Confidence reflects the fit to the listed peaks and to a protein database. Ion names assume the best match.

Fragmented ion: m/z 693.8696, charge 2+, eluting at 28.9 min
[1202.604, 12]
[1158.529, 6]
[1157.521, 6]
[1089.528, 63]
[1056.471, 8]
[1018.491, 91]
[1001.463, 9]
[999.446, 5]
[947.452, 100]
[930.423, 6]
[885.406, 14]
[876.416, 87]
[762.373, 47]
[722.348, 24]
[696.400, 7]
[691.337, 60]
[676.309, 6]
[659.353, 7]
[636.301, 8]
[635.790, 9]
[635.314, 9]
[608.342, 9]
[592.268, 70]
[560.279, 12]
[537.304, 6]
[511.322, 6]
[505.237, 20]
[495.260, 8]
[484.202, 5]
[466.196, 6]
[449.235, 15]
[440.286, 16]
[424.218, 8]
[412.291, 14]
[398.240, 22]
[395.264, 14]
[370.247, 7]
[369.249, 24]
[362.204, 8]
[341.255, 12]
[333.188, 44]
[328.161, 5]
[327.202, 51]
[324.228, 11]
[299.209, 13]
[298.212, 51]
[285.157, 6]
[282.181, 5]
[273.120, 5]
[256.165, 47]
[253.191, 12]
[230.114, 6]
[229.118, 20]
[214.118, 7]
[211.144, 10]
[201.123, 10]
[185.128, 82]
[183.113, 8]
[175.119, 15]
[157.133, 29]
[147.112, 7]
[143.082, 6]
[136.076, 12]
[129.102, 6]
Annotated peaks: 175.119 (y1); 333.188 (y3); 505.237 (y5); 592.268 (y6); 691.337 (y7); 762.373 (y8); 876.416 (y9); 947.452 (y10); 1018.491 (y11); 1089.528 (y12); 1202.604 (y13); 185.128 (b2); 298.212 (b3); 369.249 (b4); 440.286 (b5); 511.322 (b6); 696.400 (b8); 930.423 (y10-NH3); 1001.463 (y11-NH3); 608.342 (b7-NH3); 157.133 (a2); 341.255 (a4); 412.291 (a5); 143.082 (int. AA); 214.118 (int. AAA); 256.165 (int. ALA); 285.157 (int. NAV); 327.202 (int. ALAA); 328.161 (int. AAAN)
Hits:
  LALAAANAVSGDGTR - 99%
Mods: none
Elemental formula: C57H99N19O21
Precursor mass error: -1.2 ppm
Matched intensity: 75%
Bond coverage: 11 of 14
From protein: Uncharacterized protein (BN1205_092210, B6KGI0)
Further peaks fit a co-eluting peptide: LDTGNYSWSSQK, charge 2, m/z 693.32; its peaks: 147.112 (y1); 229.118 (b2); 362.204 (y3); 449.235 (y4); 635.314 (y5); 722.348 (y6); 885.406 (y7); 999.446 (y8); 1056.471 (y9); 1157.521 (y10)

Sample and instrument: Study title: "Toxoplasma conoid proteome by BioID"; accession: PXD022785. Organism(s): Toxoplasma gondii RH. Conditions of this sample: strain: RH Δku80 TATi; material: tachyzoites; treatment: biotin; dose: 150 µM; time: 24 h; medium: ED1 medium in human foreskin fibroblasts; extract: streptavidin pulldown. Digestion protease: trypsin. These spectra were measured on Q Exactive.